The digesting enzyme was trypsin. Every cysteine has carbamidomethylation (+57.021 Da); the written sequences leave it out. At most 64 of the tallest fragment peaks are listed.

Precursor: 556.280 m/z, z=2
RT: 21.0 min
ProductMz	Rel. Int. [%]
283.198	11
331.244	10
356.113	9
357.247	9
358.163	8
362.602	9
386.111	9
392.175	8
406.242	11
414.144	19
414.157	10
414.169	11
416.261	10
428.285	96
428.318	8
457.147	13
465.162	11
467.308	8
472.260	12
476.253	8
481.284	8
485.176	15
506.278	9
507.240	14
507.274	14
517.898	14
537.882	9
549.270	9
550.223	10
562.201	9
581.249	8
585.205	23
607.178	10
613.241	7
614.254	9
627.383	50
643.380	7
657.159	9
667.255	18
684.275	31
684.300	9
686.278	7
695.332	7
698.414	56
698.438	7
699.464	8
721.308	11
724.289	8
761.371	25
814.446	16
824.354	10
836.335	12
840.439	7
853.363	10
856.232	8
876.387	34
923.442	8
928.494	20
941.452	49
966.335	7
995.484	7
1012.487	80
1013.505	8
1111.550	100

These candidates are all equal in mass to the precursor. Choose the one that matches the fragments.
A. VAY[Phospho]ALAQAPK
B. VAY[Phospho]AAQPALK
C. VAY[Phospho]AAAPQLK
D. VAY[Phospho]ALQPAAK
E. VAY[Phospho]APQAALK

Result: B, VAY[Phospho]AAQPALK. Looking at matched b and y ions, we get 6 for A, 8 for B, 6 for C, 6 for D and 6 for E.

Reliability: high
Marked peaks:
  386.111 AY[Phospho]A internal
  414.144 b3
  428.285 y4
  457.147 AY[Phospho]AA internal
  485.176 b4
  627.383 y6
  667.255 b6-17
  684.275 b6
  698.414 y7
  941.452 y8
  1012.487 y9
  1111.550 precursor